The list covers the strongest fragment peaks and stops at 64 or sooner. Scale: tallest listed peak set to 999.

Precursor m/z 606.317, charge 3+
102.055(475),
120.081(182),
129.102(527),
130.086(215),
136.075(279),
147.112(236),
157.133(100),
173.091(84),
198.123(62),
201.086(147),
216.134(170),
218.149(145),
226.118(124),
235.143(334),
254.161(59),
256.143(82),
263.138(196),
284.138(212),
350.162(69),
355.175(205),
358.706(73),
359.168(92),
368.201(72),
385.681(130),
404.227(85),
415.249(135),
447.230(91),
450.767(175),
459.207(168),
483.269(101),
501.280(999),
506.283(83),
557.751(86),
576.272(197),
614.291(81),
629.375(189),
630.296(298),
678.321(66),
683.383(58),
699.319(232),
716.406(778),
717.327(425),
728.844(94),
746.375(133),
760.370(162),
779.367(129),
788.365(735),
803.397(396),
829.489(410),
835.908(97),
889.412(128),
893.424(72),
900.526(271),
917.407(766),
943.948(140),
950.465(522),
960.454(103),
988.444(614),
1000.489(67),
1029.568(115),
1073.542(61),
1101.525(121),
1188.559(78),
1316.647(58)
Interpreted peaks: 147.11 is y1 +K, 218.15 is y2 +A, 404.23 is y3 +W, 501.28 is y4 +P, 629.38 is y5 +K, 716.41 is y6 +S, 358.71 is y6²⁺, 829.49 is y7 +L, 415.25 is y7²⁺, 900.53 is y8 +A, 450.77 is y8²⁺, 1029.57 is y9 +E, 254.16 is b2 +RP, 368.20 is b3 +N, 630.30 is b5 +FD, 717.33 is b6 +S, 359.17 is b6²⁺, 788.37 is b7 +A, 917.41 is b8 +E, 459.21 is b8²⁺, 988.44 is b9 +A, 1101.53 is b10 +L, 1188.56 is b11 +S, 1316.65 is b12 +K, 835.91 is b15²⁺ +PWA, 129.10 is y1-H2O, 130.09 is y1-NH3, 483.27 is y4-H2O, 506.28 is y9-H2O²⁺, 699.32 is b6-H2O, 350.16 is b6-H2O²⁺, 385.68 is b7-H2O²⁺, 760.37 is a7, 889.41 is a8, 960.45 is a9, 173.09 is int. AE-CO, 198.12 is int. SK-H2O, 201.09 is int. AE, 216.13 is int. SK, 256.14 is int. PW-CO, 284.14 is int. PW, 355.18 is int. PWA, 102.06 is imm E, 120.08 is imm F
Interpretation: RPNFDSAEALSKPWAK
Confidence in the match: firm
Mods: none
Formula: C82H125N23O24
Calculated monoisotopic mass: 1815.9268 Da
Explained intensity: 77%
Bond coverage: 13 of 15
Source protein: Uncharacterized protein LOC116287357 (LOC116287357, A0A6P8H0D8)
Neutral mass: 1815.929 Da

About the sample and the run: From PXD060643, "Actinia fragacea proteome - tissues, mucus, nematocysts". The material is from Actinia fragacea. Recorded for this sample: material: nematocysts; extract: SDT buffer protein extract, trypsin digest. Digestion protease: trypsin. Acquisition instrument: Q Exactive HF.